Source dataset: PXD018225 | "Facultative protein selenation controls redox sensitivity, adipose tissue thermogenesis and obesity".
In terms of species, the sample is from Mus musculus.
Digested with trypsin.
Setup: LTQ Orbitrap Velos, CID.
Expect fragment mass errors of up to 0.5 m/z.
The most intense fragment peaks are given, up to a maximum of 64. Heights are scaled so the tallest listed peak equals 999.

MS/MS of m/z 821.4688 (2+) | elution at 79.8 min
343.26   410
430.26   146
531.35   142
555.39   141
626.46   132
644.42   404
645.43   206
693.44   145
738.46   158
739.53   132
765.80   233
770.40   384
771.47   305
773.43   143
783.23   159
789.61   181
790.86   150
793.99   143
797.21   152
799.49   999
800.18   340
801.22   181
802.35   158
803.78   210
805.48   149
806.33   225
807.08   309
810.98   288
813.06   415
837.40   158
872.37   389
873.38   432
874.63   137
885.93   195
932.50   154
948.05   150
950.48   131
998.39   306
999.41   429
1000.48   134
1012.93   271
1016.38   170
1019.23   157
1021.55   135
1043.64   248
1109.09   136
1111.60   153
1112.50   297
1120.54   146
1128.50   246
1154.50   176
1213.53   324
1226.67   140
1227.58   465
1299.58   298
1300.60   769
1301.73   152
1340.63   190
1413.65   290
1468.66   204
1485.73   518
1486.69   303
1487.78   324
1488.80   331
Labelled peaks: 770.40: y7, 998.39: y8 +C(nem), 1111.60: y9 +L, 1299.58: y11 +ST, 343.26: b1 +(tmt)-L, 430.26: b2 +S, 531.35: b3 +T, 644.42: b4 +L, 872.37: b5 +C(nem), 1226.67: b9, 645.43: b4 isotope
Peptide matches:
* (tmt)-LSTLC(nem)PSAVLQR [confident, 99%]
PTMs: a TMT 6/10/11-plex tag on the N-terminus and N-ethylmaleimide on C5 | Chemical formula: C69[13C]4H125N18[15N]O21S | Theoretical neutral mass: 1640.9123 Da | Precursor mass error: +6.6 ppm | Backbone bonds with an ion: 6 of 11 | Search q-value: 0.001 | Protein match: Cullin-associated NEDD8-dissociated protein 1 (Cand1, Q6ZQ38) | Location: 1130-1141 | Residues whose order the peaks leave open: P6-V9, L10-R12